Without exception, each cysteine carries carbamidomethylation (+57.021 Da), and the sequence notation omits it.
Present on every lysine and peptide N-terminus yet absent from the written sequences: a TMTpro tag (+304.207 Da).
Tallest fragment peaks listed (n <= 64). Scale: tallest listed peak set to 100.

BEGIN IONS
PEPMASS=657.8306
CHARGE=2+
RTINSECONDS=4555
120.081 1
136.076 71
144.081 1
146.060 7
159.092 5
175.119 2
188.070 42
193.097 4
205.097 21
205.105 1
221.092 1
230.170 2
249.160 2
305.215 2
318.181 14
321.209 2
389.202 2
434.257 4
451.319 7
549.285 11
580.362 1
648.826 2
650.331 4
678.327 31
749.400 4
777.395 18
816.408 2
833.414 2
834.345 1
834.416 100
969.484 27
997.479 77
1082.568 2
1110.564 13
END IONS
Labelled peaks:
205.097 y1
318.181 y2
434.257 b1
549.285 b2
678.327 b3
777.395 b4
834.416 b5
997.479 b6
1110.564 b7
816.408 b5-18
650.331 a3
749.400 a4
969.484 a6
1082.568 a7
648.826 p-18^2
193.097 internal GY-28
221.092 internal GY
136.076 imm Y
159.092 imm W
305.215 whole tag
Rank 1: EDEVGYIW
Estimated probability: 0.98
Alternative assignments: none in contention
Modified residues: only the fixed ones
Elemental formula: C55[13C]7H88N10[15N]2O19
Precursor mass error: +0.2 ppm
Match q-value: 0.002
Protein's organism: Mus musculus

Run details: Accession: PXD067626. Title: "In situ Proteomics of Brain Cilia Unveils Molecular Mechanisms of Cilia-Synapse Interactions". Taxon: Mus musculus. Sample details: extract: streptavidin-enriched biotinylated proteins; fraction: fraction 1. Proteins were proteolysed with trypsin. Which fragmentation method? HCD.